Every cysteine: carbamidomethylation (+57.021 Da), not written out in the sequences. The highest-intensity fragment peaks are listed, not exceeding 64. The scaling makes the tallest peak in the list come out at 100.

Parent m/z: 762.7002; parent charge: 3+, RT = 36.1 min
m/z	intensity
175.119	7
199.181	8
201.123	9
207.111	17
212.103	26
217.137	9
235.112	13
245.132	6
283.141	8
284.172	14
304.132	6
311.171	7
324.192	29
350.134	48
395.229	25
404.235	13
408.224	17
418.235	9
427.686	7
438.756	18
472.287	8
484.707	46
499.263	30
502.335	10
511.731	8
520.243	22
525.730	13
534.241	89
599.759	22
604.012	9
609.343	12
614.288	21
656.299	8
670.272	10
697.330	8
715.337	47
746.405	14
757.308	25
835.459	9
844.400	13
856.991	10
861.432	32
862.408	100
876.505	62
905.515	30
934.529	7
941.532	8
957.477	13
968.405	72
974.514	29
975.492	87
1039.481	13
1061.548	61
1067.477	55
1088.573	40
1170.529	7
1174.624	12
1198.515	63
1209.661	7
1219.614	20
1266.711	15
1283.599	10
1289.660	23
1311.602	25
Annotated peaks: y2 at 284.172, y5 at 499.263, y6 at 614.288, y7 at 715.337, y8 at 862.408, y9 at 975.492, y10 at 1088.573, y11 at 1219.614, b6 at 670.272, b7 at 757.308, b8^2+ at 427.686, b9 at 968.405, b9^2+ at 484.707, b10 at 1067.477, b10^2+ at 534.241, b11 at 1198.515, b11^2+ at 599.759, b12 at 1311.602, b12^2+ at 656.299, y7-H2O at 697.330, y8-H2O at 844.400, y9-H2O at 957.477, b10-NH3^2+ at 525.730, a10 at 1039.481, a11 at 1170.529, a12 at 1283.599, int PN at 212.103, int MI-CO at 217.137, int MI at 245.132, int PNV at 311.171
Best match: N(+0.98)GDRPESPNVMIIFTDGGTHK, 95%
Modifications: deamidation on N1; Cleavages seen: 12 of 20

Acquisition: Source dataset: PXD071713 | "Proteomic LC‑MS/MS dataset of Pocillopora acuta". Species of origin: Pocillopora acuta. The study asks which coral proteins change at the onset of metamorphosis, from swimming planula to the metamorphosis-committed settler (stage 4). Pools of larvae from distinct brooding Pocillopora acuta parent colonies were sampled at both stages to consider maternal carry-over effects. The digestion used trypsin. Data were collected with HCD fragmentation on Q Exactive HF.